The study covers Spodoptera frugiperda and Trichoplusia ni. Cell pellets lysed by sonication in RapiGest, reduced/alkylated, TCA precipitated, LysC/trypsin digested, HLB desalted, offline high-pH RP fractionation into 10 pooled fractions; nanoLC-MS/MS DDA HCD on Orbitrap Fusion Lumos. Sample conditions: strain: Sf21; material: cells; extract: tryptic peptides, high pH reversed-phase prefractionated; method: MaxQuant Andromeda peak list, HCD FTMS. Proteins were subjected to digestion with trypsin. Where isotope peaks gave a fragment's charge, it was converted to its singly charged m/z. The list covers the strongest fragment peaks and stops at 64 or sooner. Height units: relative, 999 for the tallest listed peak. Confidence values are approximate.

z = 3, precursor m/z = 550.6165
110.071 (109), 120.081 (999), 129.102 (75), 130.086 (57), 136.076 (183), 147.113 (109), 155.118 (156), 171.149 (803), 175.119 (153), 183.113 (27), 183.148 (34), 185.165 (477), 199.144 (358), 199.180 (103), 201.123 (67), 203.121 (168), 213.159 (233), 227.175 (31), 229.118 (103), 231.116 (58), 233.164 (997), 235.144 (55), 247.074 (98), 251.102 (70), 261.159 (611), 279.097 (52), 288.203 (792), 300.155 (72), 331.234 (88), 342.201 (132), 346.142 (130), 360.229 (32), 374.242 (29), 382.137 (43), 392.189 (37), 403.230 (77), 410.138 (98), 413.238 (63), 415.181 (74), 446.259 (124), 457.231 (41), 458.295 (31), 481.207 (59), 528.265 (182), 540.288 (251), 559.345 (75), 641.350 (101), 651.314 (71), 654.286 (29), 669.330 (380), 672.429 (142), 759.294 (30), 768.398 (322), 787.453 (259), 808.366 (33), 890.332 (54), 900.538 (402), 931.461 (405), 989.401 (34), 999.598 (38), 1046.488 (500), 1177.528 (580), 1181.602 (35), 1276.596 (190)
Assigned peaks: 175.119 = y1 +R; 288.203 = y2 +L; 403.230 = y3 +D; 540.288 = y4 +H; 669.330 = y5 +E; 768.398 = y6 +V; 931.461 = y7 +Y; 1046.488 = y8 +D; 1177.528 = y9 +M; 1276.596 = y10 +V; 261.159 = b2 +IF; 374.242 = b3 +I; 651.314 = y5-H2O; 457.231 = y7-H2O(2+); 233.164 = a2; 185.165 = internal IV-CO; 201.123 = internal VE-CO; 203.121 = internal VM-CO; 213.159 = internal IV; 229.118 = internal VE; 231.116 = internal VM; 247.074 = internal MD; 251.102 = internal DY-CO; 279.097 = internal DY; 346.142 = internal VMD; 360.229 = internal FIV; 382.137 = internal EHD; 410.138 = internal MDY; 110.071 = immonium H; 120.081 = immonium F; 136.076 = immonium Y
Candidates, best first:
  IFIVMDYVEHDLR (confident, 99%)
Modifications: none; Chemical formula: C76H116N18O21S; Monoisotopic mass: 1648.8283 Da; Precursor error: -0.4 ppm; Explained intensity: 68%; Measured neutral mass: 1648.828 Da; Order taken from the database: I1-F2